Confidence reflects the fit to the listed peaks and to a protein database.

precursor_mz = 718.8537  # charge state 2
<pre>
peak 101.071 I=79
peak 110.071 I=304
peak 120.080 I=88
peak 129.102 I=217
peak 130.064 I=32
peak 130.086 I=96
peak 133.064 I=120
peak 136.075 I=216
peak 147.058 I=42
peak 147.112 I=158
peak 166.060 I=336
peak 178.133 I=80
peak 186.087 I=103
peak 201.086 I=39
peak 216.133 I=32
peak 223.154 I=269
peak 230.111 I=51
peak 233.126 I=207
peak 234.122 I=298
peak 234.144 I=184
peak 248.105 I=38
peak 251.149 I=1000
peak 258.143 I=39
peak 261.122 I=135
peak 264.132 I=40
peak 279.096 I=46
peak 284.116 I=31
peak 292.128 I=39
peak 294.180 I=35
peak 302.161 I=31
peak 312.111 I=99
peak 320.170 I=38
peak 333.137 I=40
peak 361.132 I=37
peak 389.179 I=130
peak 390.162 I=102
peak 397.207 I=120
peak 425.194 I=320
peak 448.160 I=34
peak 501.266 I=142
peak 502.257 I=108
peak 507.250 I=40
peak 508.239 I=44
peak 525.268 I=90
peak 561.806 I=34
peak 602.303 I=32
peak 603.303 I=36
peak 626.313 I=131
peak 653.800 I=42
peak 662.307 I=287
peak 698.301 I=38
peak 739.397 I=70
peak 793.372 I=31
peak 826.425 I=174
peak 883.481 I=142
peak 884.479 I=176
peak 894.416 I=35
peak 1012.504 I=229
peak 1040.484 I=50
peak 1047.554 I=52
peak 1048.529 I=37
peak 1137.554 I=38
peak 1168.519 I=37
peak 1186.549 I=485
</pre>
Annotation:
101.071	Imm-Q
110.071	Imm-H
129.102	y1-H2O
130.086	y1-NH3
136.075	Imm-Y
147.112	y1
216.133	y2-H2O
223.154	a2
230.111	TQ internal
234.144	y2
251.149	b2
264.132	QY-CO internal
284.116	HC(pam)-CO internal
292.128	QY internal
312.111	HC(pam) internal
333.137	C(pam)W-CO internal
361.132	C(pam)W internal
397.207	y3
425.194	b3
448.160	C(pam)WS internal
507.250	y4-H2O
508.239	y4-NH3
525.268	y4
626.313	y5
653.800	y10-NH3^2
662.307	y10^2
698.301	b5
739.397	y6
793.372	b6-H2O
826.425	y7
894.416	b7-H2O
1012.504	y8
1040.484	b8
1186.549	y9
Candidate: LHC(pam)WSLTQYSK
ID confidence: 99%
Modifications: propionamide on C3
Theoretical neutral mass: 1435.6918 Da
Mass error: +0.7 ppm
Matched intensity: 65%
Residues whose order the peaks leave open: none

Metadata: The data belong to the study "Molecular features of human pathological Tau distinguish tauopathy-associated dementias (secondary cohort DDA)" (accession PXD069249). The material is from Homo sapiens. Sample details: material: brain tissue, Brodmann area 39; extract: sarkosyl-insoluble fraction; clinical group: Pick's disease. The proteins had been digested by trypsin. Instrument: Q Exactive HF, HCD.